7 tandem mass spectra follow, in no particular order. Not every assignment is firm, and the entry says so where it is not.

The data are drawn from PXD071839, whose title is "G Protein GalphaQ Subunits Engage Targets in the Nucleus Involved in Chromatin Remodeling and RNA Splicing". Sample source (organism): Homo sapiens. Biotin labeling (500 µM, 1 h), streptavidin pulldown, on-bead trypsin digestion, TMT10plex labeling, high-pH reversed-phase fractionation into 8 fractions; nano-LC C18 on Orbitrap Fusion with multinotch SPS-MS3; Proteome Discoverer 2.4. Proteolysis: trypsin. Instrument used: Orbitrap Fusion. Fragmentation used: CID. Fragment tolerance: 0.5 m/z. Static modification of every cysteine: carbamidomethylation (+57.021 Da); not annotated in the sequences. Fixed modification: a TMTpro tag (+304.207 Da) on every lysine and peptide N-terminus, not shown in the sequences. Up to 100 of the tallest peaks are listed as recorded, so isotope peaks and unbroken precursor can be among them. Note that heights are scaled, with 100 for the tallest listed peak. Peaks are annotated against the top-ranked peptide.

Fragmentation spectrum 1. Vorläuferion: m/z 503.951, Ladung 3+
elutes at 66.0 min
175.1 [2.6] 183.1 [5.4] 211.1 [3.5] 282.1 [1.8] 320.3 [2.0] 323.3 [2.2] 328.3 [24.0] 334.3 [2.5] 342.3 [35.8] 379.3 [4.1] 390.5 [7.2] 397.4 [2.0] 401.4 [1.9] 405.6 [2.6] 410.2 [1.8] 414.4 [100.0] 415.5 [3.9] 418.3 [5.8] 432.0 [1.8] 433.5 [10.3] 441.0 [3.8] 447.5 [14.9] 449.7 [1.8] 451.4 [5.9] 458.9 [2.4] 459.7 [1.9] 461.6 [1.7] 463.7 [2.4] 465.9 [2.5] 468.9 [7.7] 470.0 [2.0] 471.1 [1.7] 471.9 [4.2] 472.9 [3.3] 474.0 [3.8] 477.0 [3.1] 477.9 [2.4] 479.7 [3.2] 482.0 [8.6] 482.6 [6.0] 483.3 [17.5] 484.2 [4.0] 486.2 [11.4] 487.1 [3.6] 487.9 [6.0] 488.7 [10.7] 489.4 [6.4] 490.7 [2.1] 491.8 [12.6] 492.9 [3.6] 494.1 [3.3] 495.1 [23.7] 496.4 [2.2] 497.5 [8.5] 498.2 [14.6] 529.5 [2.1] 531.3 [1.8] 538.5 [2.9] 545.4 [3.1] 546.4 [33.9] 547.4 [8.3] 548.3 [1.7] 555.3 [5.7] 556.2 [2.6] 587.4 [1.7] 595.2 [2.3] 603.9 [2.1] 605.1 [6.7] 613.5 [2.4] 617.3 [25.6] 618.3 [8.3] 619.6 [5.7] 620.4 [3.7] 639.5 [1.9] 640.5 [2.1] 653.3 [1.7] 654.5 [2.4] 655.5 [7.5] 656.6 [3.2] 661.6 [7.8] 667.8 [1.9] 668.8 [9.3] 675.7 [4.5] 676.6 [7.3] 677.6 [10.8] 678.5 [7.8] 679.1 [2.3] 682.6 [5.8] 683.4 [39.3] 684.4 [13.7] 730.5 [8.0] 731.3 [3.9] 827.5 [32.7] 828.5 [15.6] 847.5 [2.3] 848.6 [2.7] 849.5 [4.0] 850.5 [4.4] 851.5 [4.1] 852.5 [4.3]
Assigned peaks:
175.1 → y1
617.3 → y5
730.5 → y6
827.5 → y7
414.4 → y7^2
489.4 → b2
683.4 → b4
342.3 → b4^2
447.5 → b6^2
668.8 → b10^2
546.4 → b3 or y4
498.2 → prec-H2O^3
618.3 → y5 iso1
684.4 → b4 iso1
731.3 → y6 iso1
828.5 → y7 iso1
Best match: IAGHPLAQNER - probable, 90%
Calculated monoisotopic mass: 1508.8384 Da | Explained intensity: 48% | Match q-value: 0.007 | Residues the ladder does not order: I1-A2, G3-H4, A7-E10

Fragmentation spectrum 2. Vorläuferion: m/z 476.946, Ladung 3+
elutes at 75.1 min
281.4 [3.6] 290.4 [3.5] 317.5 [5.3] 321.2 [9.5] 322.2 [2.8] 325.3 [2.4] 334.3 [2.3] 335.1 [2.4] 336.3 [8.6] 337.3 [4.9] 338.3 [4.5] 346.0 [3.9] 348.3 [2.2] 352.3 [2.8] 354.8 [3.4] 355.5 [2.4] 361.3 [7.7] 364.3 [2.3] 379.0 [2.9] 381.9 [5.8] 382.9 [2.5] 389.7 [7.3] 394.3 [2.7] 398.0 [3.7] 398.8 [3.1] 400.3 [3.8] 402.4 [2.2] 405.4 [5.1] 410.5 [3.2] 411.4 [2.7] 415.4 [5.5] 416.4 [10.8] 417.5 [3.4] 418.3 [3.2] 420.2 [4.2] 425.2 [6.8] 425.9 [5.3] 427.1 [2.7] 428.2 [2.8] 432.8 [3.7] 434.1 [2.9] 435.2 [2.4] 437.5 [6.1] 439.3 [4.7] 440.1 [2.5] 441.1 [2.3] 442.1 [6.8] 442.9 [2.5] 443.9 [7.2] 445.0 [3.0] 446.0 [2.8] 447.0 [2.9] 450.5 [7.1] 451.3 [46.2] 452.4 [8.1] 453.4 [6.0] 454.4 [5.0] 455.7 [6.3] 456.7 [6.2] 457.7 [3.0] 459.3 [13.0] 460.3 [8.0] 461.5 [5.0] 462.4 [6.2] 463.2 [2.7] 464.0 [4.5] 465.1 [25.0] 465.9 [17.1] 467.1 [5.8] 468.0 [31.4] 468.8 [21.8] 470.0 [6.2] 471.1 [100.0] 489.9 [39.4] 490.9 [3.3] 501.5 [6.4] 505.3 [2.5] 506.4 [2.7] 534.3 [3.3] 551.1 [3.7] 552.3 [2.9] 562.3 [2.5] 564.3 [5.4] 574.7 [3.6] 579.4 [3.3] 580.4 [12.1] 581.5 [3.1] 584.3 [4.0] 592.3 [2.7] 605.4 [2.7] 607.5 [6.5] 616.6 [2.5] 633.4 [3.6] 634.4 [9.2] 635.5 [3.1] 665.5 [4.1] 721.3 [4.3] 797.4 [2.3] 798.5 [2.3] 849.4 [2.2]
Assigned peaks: -
Best match: unassigned

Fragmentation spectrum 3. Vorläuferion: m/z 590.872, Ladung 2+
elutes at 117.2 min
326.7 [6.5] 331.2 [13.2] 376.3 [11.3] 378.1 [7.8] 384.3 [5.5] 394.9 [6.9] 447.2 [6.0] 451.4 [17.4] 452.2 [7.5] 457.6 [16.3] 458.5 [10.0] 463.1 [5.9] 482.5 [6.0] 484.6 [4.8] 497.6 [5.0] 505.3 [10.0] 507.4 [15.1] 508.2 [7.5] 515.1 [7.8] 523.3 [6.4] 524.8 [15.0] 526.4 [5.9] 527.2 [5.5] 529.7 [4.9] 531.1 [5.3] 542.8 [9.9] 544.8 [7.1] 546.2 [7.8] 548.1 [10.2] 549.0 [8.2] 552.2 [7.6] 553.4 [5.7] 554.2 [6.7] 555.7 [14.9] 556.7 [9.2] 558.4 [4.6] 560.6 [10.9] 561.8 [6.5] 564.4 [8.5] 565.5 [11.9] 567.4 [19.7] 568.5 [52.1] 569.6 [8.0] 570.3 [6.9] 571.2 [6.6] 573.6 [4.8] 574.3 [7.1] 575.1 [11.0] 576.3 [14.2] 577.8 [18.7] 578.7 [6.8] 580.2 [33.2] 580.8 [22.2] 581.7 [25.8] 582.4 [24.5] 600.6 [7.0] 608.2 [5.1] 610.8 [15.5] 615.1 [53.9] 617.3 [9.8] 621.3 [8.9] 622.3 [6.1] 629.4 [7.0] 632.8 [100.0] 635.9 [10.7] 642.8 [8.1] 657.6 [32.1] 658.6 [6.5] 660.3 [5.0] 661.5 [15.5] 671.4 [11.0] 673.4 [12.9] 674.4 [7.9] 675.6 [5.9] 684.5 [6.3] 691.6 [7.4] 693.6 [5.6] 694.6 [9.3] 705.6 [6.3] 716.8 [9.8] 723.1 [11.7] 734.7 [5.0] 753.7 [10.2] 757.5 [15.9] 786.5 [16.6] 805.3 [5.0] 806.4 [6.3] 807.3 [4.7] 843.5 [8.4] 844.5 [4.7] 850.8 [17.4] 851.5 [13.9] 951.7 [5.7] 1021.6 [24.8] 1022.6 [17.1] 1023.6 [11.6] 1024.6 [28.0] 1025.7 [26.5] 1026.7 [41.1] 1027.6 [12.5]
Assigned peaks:
621.3 → y5
376.3 → b1
447.2 → b2
673.4 → b4
786.5 → b5
843.5 → b6
844.5 → b6 iso1
Best match: AAIILGYR - favoured, 65%

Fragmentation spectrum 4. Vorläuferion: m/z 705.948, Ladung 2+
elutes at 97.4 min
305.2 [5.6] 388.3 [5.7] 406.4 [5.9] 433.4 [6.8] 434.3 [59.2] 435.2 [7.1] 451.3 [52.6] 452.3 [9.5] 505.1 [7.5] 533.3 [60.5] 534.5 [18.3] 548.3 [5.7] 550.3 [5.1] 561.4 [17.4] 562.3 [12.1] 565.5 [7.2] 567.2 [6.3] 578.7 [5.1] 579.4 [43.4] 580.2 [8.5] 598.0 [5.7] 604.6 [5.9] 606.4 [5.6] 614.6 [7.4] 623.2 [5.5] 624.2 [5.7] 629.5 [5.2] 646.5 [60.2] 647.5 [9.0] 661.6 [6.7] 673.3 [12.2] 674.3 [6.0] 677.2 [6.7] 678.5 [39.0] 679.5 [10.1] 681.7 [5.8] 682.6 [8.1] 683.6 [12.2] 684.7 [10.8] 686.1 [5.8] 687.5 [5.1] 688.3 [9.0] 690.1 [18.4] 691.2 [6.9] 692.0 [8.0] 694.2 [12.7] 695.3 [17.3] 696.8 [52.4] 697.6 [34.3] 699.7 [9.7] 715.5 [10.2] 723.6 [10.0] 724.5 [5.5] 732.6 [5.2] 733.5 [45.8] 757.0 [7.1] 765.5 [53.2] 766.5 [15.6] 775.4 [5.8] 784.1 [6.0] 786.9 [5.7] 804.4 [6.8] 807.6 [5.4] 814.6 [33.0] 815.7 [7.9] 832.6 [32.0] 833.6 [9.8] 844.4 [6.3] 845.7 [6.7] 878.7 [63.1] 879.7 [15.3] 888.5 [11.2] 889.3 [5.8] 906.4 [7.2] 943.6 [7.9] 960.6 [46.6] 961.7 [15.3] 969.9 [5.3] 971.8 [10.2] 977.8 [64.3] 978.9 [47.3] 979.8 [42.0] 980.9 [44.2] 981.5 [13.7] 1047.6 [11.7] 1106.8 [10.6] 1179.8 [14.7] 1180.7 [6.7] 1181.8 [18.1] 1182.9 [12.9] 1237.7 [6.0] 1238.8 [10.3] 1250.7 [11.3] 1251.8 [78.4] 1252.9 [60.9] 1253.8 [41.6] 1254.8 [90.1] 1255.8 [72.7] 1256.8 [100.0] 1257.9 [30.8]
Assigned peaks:
451.3 → y1
579.4 → y2
678.5 → y3
765.5 → y4
878.7 → y5
977.8 → y6
434.3 → b1
533.3 → b2
646.5 → b3
733.5 → b4
832.6 → b5
960.6 → b6
433.4 → y1-H2O
561.4 → y2-H2O
661.6 → y3-NH3
715.5 → b4-H2O
814.6 → b5-H2O
943.6 → b6-NH3
406.4 → a1
696.8 → prec-H2O^2
435.2 → b1 iso1
452.3 → y1 iso1
534.5 → b2 iso1
580.2 → y2 iso1
647.5 → b3 iso1
679.5 → y3 iso1
766.5 → y4 iso1
815.7 → b5-H2O iso1
833.6 → b5 iso1
879.7 → y5 iso1
961.7 → b6 iso1
978.9 → y6 iso1
Best match: EVLSVQK - probable, 90%
Calculated monoisotopic mass: 1409.8739 Da | Explained intensity: 46% | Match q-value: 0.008 | Residues the ladder does not order: none

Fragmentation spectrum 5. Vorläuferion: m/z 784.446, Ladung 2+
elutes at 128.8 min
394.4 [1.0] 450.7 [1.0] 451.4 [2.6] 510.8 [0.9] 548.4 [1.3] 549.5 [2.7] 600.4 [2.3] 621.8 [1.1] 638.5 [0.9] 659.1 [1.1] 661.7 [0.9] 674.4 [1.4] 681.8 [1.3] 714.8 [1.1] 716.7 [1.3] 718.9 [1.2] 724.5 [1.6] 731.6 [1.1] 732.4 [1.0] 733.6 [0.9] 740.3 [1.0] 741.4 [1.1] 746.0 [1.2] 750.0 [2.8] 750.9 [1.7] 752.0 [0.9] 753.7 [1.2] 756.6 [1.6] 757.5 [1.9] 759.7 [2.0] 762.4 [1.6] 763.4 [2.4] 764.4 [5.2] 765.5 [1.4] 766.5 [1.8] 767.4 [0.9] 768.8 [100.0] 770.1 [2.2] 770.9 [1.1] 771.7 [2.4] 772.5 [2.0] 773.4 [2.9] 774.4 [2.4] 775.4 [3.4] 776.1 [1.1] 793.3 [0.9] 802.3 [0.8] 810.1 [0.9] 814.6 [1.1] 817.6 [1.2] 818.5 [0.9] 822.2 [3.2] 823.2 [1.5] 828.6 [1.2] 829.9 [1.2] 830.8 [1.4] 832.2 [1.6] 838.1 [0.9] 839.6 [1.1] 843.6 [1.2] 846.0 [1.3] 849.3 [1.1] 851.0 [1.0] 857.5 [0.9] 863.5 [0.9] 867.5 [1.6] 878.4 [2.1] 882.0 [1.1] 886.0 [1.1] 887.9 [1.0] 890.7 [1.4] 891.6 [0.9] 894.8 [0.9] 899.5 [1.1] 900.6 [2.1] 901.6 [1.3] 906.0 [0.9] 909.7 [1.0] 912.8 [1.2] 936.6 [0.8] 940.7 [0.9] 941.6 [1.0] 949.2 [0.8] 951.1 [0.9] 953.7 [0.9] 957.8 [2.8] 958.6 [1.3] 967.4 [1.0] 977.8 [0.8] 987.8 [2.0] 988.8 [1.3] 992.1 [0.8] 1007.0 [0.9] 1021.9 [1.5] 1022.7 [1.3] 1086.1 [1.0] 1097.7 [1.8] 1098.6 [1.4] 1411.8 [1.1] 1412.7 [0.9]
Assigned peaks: -
Best match: no peptide assigned

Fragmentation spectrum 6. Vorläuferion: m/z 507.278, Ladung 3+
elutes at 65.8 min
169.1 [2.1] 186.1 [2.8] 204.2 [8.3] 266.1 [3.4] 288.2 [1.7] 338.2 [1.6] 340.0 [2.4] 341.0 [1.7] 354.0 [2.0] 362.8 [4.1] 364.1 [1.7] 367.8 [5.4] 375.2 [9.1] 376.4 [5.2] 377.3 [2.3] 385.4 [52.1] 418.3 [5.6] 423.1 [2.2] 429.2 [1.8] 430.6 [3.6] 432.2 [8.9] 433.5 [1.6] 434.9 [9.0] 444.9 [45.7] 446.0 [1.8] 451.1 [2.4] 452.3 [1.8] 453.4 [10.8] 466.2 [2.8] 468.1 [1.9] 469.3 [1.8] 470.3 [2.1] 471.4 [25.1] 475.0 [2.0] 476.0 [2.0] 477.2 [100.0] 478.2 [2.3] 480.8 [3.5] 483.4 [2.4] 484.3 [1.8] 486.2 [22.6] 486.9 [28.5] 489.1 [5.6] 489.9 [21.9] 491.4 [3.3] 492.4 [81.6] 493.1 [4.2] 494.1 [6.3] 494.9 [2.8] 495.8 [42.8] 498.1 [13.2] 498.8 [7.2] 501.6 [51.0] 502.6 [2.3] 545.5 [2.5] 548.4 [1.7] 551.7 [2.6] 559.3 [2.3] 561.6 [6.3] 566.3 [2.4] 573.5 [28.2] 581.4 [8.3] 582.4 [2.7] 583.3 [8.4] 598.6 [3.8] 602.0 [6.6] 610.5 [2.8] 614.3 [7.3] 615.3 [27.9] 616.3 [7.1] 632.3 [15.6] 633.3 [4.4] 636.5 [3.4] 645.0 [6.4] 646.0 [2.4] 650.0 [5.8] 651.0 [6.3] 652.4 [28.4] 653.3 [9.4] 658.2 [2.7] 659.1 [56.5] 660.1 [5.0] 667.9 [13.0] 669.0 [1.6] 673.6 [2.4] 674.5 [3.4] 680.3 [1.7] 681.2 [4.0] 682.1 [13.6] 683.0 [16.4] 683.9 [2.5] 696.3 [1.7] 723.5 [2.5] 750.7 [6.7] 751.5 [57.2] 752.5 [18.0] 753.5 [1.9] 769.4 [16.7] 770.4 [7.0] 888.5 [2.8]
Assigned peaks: -
Best match: unknown

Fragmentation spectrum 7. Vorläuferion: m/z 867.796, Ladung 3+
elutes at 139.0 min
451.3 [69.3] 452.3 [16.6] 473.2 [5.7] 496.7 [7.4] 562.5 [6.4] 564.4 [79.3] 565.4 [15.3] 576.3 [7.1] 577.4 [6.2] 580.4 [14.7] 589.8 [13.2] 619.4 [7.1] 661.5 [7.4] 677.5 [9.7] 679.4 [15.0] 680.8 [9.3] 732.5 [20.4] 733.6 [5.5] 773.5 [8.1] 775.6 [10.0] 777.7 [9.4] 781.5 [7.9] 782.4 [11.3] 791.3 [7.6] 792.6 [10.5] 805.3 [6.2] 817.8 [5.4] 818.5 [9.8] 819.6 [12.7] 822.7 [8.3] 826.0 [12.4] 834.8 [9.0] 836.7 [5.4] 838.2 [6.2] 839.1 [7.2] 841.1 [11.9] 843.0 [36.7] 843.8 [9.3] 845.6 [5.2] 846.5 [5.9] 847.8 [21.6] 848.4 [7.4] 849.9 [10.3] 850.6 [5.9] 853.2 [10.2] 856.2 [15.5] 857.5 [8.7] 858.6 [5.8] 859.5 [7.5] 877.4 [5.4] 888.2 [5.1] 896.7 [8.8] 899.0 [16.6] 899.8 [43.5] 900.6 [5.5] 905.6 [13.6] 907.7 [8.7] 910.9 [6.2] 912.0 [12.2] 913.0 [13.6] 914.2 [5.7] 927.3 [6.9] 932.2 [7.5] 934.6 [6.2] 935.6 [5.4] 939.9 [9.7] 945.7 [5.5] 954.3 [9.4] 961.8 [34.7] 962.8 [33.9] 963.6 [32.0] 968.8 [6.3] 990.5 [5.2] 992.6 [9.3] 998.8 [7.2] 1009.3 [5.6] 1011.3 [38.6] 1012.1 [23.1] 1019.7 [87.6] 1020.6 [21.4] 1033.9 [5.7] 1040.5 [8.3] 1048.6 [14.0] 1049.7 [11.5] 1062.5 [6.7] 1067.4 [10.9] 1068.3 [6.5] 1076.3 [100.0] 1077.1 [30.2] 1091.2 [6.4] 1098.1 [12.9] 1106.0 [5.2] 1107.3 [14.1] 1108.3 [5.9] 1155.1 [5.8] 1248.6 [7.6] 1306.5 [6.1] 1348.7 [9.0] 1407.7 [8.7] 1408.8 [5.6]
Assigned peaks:
451.3 → y1
564.4 → y2
677.5 → y3
792.6 → y4
992.6 → y6
777.7 → y11^2
619.4 → b3
732.5 → b4
819.6 → b5
934.6 → b6
1407.7 → b10
905.6 → b14^2
1019.7 → b16^2
1076.3 → b17^2
845.6 → y5-H2O
896.7 → b14-H2O^2
1048.6 → b7 or y16^2
452.3 → y1 iso1
565.4 → y2 iso1
733.6 → b4 iso1
1408.8 → b10 iso1
Best match: SNILSDNPDFSDEADIIK - secure, 98%
Calculated monoisotopic mass: 2600.3467 Da | Explained intensity: 37% | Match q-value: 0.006 | Residues the ladder does not order: S1-I3, P8-F10, S11-D12, E13-A14